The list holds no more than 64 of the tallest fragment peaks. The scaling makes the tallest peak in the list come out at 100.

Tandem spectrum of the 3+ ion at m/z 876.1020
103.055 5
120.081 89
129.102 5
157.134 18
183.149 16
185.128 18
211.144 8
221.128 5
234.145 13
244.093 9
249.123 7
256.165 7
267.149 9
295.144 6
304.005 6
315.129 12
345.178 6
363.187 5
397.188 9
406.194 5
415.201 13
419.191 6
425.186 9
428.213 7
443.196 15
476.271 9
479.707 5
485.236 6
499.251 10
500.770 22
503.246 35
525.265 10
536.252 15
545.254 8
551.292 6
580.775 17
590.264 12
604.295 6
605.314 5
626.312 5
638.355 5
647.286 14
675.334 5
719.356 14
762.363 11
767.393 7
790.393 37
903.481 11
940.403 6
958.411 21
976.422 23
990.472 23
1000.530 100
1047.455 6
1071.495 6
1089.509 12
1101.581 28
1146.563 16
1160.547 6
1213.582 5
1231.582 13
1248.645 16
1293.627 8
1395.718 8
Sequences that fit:
1) ALAN[Deamidated]QSTDSSIAAFFTPIANELESK, 90%
2) ALANQ[Deamidated]STDSSIAAFFTPIANELESK, 5%
Modified residues: deamidation on N4 | Share of listed intensity explained: 68% | Cleavages seen: 17 of 24 | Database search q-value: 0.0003 | Order not shown by the fragments: A1-L2, N4-Q5, S6-S10, S24-K25
Ions assigned (best match):
103.055 5 n/a
120.081 89 imm. F
129.102 5 y1-H2O
157.134 18 a2
183.149 16 internal PI-CO
185.128 18 b2
211.144 8 internal PI
221.128 5 internal FT-CO
234.145 13 y2
244.093 9 internal N[Deamidated]Q
249.123 7 internal FT
256.165 7 b3
267.149 9 internal FF-CO
295.144 6 internal FF
304.005 6 n/a
315.129 12 internal AN[Deamidated]Q
345.178 6 y3-H2O
363.187 5 y3
397.188 9 n/a
406.194 5 n/a
415.201 13 n/a
419.191 6 n/a
425.186 9 n/a
428.213 7 internal LAN[Deamidated]Q
443.196 15 n/a
476.271 9 y4
479.707 5 n/a
485.236 6 n/a
499.251 10 b5
500.770 22 y9++
503.246 35 n/a
525.265 10 internal PIANE
536.252 15 n/a
545.254 8 n/a
551.292 6 y10++
580.775 17 n/a
590.264 12 n/a
604.295 6 n/a
605.314 5 y5
626.312 5 n/a
638.355 5 n/a
647.286 14 n/a
675.334 5 n/a
719.356 14 y6
762.363 11 n/a
767.393 7 n/a
790.393 37 y7
903.481 11 y8
940.403 6 n/a
958.411 21 b10-H2O
976.422 23 b10
990.472 23 n/a
1000.530 100 y9
1047.455 6 n/a
1071.495 6 b11-H2O
1089.509 12 b11
1101.581 28 y10
1146.563 16 n/a
1160.547 6 b12
1213.582 5 n/a
1231.582 13 b13
1248.645 16 y11
1293.627 8 n/a
1395.718 8 y12

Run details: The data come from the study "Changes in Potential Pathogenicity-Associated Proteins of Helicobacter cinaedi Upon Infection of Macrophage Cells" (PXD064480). Organism: Helicobacter cinaedi CCUG 18818 = ATCC BAA-847. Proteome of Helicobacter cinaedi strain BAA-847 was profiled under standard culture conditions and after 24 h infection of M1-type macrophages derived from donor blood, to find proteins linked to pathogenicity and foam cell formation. Recorded for this sample: strain: ATCC BAA-847. The digesting enzyme was trypsin. Which instrument? Q Exactive HF.